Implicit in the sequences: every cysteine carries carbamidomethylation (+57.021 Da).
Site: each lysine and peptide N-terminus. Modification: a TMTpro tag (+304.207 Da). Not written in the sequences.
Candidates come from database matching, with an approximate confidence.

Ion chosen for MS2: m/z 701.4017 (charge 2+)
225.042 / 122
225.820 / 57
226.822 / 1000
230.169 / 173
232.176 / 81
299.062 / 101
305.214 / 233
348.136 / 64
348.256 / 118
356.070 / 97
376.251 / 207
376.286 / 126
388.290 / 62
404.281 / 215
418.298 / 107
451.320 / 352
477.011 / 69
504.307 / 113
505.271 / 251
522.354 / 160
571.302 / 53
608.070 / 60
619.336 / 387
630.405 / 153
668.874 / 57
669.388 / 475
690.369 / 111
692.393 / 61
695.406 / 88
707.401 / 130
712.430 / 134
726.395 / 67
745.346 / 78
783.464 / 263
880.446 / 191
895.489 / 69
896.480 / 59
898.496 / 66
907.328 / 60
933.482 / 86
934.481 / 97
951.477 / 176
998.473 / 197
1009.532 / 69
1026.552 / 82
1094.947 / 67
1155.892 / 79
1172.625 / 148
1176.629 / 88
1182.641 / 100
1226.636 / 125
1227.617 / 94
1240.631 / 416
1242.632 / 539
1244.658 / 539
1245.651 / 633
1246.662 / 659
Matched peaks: 305.214 is whole tag; 348.256 is a1; 376.251 is b1; 451.320 is y1; 504.307 is b2; 505.271 is y6-NH3++; 522.354 is y2; 619.336 is b3; 690.369 is b4; 692.393 is precursor-H2O++; 695.406 is y3-NH3; 712.430 is y3; 783.464 is y4; 880.446 is b5; 898.496 is y5; 933.482 is b6-H2O; 934.481 is b6-H2O 13C; 951.477 is b6; 1009.532 is y6-NH3; 1026.552 is y6
Best hit: AQDAW[Trp->Kynurenin]AK, 90%
Modifications: oxidation to kynurenine on W5
Formula: C50[13C]14H102N12[15N]4O18
Error: -1.5 ppm
Protein match: Probable acetyl-CoA acetyltransferase (Bd2095, Q6MLB9)
Protein positions: 186-192

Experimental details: Proteolytic enzyme: trypsin. Spectra from Orbitrap Fusion Lumos.